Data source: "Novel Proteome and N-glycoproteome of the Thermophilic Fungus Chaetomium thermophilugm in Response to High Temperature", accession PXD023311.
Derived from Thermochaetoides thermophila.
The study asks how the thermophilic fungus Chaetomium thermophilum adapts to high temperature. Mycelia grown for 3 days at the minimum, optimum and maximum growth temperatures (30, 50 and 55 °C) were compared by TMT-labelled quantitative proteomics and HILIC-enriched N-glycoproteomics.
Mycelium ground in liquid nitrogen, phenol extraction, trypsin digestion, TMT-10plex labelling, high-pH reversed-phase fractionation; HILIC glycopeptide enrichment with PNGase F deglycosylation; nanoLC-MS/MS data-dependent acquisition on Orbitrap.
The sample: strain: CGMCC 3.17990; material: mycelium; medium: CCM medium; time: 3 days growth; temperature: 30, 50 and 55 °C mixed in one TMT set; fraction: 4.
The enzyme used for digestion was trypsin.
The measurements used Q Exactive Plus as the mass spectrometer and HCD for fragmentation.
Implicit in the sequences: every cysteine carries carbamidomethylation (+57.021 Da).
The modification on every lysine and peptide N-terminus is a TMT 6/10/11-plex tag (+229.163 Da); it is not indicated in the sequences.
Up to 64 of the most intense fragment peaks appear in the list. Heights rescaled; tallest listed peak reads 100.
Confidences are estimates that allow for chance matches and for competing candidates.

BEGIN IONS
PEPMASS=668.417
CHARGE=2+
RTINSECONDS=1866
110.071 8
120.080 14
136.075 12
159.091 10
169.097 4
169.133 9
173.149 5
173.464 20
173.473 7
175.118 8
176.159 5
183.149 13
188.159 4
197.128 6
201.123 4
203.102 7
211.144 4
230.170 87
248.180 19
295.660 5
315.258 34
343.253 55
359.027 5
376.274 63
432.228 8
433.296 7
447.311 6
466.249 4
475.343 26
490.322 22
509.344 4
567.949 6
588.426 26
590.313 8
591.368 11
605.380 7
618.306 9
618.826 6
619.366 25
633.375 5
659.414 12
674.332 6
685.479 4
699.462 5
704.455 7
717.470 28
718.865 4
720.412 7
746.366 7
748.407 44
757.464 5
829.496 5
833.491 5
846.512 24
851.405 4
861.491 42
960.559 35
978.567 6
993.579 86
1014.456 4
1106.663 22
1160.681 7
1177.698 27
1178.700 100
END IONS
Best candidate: IFEELVK [0.75]; LFEELVK [0.20]
I/L variants: identical fragment masses.
Fragment matches (best match): 376.27 [y1], 475.34 [y2], 588.43 [y3], 717.47 [y4], 846.51 [y5], 993.58 [y6], 343.25 [b1], 490.32 [b2], 619.37 [b3], 748.41 [b4], 861.49 [b5], 960.56 [b6], 699.46 [y4-H2O], 315.26 [a1], 591.37 [a3], 720.41 [a4], 833.49 [a5], 659.41 [precursor-H2O²⁺], 120.08 [Imm-F], 230.17 [intact tag]